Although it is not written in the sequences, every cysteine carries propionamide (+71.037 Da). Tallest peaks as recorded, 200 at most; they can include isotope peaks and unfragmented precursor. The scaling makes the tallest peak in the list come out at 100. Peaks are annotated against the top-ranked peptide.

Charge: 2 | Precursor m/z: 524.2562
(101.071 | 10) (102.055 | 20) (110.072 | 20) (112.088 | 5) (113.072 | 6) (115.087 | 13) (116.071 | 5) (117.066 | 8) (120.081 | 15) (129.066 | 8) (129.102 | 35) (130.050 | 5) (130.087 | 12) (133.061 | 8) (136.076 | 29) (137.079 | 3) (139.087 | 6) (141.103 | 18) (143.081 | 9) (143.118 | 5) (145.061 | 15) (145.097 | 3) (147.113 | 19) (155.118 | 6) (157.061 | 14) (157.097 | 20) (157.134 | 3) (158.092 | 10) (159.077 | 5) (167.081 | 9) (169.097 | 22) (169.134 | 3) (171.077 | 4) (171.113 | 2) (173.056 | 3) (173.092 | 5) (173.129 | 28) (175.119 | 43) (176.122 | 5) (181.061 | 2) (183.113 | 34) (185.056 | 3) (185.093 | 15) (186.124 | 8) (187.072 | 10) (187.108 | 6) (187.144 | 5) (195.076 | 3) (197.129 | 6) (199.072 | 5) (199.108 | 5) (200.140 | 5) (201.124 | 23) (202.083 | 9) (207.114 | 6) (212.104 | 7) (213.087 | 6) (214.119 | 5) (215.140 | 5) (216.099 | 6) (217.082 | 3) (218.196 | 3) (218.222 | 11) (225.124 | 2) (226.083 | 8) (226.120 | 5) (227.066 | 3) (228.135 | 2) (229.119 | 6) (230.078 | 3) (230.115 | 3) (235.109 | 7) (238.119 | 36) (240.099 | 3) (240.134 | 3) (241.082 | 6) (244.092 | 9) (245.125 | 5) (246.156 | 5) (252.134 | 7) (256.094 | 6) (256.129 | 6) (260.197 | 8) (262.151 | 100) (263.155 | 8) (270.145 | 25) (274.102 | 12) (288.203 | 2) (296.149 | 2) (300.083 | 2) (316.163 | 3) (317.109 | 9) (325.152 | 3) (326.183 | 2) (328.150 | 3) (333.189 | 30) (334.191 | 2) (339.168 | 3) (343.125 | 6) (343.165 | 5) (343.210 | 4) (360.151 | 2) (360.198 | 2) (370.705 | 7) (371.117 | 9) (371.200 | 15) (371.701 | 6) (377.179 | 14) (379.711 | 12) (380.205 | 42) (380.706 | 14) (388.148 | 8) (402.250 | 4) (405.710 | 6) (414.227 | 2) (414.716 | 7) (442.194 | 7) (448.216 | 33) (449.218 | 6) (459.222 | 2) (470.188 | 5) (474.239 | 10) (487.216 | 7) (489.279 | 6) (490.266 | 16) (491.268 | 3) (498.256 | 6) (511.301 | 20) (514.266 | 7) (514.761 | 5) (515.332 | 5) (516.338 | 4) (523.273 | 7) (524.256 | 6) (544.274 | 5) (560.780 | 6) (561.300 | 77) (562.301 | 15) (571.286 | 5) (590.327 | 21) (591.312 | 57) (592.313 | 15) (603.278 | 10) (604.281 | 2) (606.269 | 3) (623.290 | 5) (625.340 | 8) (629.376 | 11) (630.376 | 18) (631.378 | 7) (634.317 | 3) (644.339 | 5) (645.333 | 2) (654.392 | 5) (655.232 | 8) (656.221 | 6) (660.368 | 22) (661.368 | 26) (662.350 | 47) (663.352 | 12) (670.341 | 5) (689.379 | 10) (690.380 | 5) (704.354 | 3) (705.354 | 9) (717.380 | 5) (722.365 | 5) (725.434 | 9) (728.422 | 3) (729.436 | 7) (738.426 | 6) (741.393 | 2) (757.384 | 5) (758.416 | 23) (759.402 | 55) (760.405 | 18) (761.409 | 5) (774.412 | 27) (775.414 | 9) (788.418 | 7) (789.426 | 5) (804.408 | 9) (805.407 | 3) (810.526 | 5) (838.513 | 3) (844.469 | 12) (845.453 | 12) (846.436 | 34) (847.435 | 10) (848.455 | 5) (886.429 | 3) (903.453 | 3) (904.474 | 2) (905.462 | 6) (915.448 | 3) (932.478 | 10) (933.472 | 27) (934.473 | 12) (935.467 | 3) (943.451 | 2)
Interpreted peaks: y1+ +R = 175.119, y2+ +A = 246.156, y3+ +S = 333.189, y4+ +D = 448.216, y5+ +L = 561.300, y6+ +V = 660.368, y7+ +N = 774.412, y8+ +E = 903.453, b2+ +SG = 145.061, b3+ +E = 274.102, b4+ +N = 388.148, b5+ +V = 487.216, y1-NH3+ = 158.092, y3-NH3+ = 316.163, y5-NH3+ = 544.274, y7-NH3+ = 757.384, y8-NH3+ = 886.429, y9-NH3+ = 943.451, b3-H2O+ = 256.094, b4-NH3+ = 371.117, b5-NH3+ = 470.188, a2+ = 117.066, a4+ = 360.151, a5+ = 459.222, parent++ = 524.256, immonium E = 102.055, immonium R-NH3 = 112.088, y1+ isotope = 176.122, y3+ isotope = 334.191, y4+ isotope = 449.218, y5+ isotope = 562.301, y7+ isotope = 775.414
Best candidate: SGENVLDSAR
Chance of being right: 0.99
Elemental formula: C41H70N14O18
Calculated monoisotopic mass: 1046.4993 Da
Matched intensity: 20%
Bonds covered: 8 of 9
Peptide ends: one end was not made by the enzyme
Order not shown by the fragments: S1-G2

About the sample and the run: The proteins had been digested by trypsin. Which instrument? Q Exactive.